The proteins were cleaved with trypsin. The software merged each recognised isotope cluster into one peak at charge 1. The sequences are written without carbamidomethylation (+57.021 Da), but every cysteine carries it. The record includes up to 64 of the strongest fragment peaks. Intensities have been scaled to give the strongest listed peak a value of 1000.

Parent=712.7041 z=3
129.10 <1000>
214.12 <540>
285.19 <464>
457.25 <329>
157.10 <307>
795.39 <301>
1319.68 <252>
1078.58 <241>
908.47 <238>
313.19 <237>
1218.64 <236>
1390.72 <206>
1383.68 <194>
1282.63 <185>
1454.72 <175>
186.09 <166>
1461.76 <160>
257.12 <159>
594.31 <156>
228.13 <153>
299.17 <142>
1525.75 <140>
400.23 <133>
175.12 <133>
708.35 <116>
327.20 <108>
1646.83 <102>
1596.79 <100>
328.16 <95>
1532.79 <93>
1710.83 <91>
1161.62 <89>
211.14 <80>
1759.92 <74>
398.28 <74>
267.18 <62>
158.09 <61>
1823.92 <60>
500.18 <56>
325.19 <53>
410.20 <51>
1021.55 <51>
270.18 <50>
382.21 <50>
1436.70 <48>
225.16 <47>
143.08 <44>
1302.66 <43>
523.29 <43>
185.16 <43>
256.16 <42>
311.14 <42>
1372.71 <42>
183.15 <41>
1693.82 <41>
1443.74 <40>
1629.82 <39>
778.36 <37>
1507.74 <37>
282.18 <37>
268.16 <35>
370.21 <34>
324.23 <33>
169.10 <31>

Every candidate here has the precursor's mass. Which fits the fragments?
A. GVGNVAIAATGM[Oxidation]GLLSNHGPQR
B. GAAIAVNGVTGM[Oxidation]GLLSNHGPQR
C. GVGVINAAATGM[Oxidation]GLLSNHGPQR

GVGVINAAATGM[Oxidation]GLLSNHGPQR, option C.

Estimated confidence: 99%
Peak labels:
mz,ion
129.10,a2
143.08,internal AA
157.10,b2
158.09,y1-NH3
175.12,y1
186.09,internal NA
214.12,b3
228.13,internal IN
256.16,internal VGV
257.12,internal NAA
270.18,internal GVI
285.19,a4
299.17,internal INA
313.19,b4
327.20,internal VIN
328.16,internal NAAA
370.21,internal INAA
400.23,y3
457.25,y4
523.29,b6-NH3
594.31,y5
708.35,y6
778.36,y7-NH3
795.39,y7
908.47,y8
1021.55,y9
1078.58,y10
1161.62,y11-CH4SO
1218.64,y12-CH4SO
1282.63,y12
1319.68,y13-CH4SO
1383.68,y13
1390.72,y14-CH4SO
1436.70,y14-H2O
1454.72,y14
1461.76,y15-CH4SO
1507.74,y15-H2O
1525.75,y15
1532.79,y16-CH4SO
1596.79,y16
1646.83,y17-CH4SO
1693.82,y17-NH3
1710.83,y17
1759.92,y18-CH4SO
1823.92,y18